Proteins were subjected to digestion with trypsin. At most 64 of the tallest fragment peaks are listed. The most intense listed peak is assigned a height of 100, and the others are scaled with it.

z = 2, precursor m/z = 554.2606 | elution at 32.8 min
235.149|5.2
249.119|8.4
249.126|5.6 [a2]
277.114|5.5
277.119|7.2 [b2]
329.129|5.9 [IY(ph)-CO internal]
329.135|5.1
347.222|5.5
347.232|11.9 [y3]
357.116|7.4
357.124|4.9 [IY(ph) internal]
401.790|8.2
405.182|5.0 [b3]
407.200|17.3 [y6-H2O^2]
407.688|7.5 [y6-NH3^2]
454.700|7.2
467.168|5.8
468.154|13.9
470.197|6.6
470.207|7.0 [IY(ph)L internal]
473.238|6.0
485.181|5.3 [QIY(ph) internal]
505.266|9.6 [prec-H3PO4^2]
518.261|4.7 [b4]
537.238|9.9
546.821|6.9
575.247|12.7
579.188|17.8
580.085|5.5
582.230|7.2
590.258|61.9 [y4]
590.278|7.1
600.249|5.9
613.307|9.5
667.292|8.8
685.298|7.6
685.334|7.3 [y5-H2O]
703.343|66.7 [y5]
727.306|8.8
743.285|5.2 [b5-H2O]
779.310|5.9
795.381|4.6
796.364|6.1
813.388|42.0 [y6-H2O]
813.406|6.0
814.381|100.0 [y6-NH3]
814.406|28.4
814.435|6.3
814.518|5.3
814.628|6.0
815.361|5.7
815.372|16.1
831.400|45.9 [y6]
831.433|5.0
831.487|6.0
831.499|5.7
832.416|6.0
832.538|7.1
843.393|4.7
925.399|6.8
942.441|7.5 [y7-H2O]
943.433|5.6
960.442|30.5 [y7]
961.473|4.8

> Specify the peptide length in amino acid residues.
Its length is 8 residues.

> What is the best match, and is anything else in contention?
  FEQIY(ph)LSK (confident)

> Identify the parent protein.
DNA-directed RNA polymerase II subunit RPB2 (POLR2B, P30876), residues 88 to 95.